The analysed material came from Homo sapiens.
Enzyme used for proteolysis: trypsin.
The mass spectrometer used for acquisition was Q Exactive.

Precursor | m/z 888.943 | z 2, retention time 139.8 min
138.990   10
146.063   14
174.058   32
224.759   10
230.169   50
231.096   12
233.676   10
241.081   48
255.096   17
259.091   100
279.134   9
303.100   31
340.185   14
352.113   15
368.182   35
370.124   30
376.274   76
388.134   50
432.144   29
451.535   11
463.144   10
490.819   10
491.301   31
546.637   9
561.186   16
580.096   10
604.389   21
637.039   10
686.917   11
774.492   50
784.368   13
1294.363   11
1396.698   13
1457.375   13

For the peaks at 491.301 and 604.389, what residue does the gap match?
The spacing of 113.088 matches leucine or isoleucine (L/I), whose residue mass is 113.084.

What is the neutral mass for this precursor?
Neutral mass = 2 × (m/z − 1.00728) = 1775.871 Da.

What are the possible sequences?
[Acetyl]-MEEEEEAIGLLDK[TMT6plex]
Probability correct: 0.99

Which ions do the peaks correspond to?
- a1, 146.06
- b1, 174.06
- cleaved tag, 230.17
- b2, 303.10
- int EEE-18, 370.12
- y1, 376.27
- int EEE, 388.13
- b3, 432.14
- y2, 491.30
- b4, 561.19
- y3, 604.39
- y5, 774.49